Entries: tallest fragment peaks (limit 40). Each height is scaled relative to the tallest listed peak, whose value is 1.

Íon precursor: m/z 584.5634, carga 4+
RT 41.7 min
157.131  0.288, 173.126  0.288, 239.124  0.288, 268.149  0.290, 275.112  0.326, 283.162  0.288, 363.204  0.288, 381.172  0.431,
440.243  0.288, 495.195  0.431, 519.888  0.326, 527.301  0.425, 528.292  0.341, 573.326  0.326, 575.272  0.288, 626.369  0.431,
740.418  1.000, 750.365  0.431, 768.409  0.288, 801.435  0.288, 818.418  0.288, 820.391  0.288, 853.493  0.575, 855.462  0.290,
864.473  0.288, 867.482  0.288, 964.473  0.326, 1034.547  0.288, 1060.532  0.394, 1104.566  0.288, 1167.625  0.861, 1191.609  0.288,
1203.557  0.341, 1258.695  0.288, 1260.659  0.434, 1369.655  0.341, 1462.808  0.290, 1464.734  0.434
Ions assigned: 527.30 y5; 626.37 y6 +V; 740.42 y7 +N; 853.49 y8 +L; 768.41 b6; 867.48 b7 +V; 1369.66 b12; 855.46 b15^2 +LLN; 1464.73 b13-H2O
Likeliest peptide: EYKPHLVDQGAMLLNVSGHVK
Assignment confidence: probable
PTMs: none; Share of listed intensity explained: 29%; Protein match: Protein-glutamine gamma-glutamyltransferase K (Tgm1, Q9JLF6); Protein positions: 653-673

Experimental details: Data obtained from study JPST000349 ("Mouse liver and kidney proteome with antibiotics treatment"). The sample is from Mus musculus. The study asks how dysbiosis (altered gut flora, for example after antibiotic treatment) changes protein levels in mouse liver and kidney, focusing on drug-metabolizing enzymes and transporters relevant to pharmacokinetics. Sample conditions: material: liver. Digestion was done with trypsin. Source instrument: TripleTOF 5600.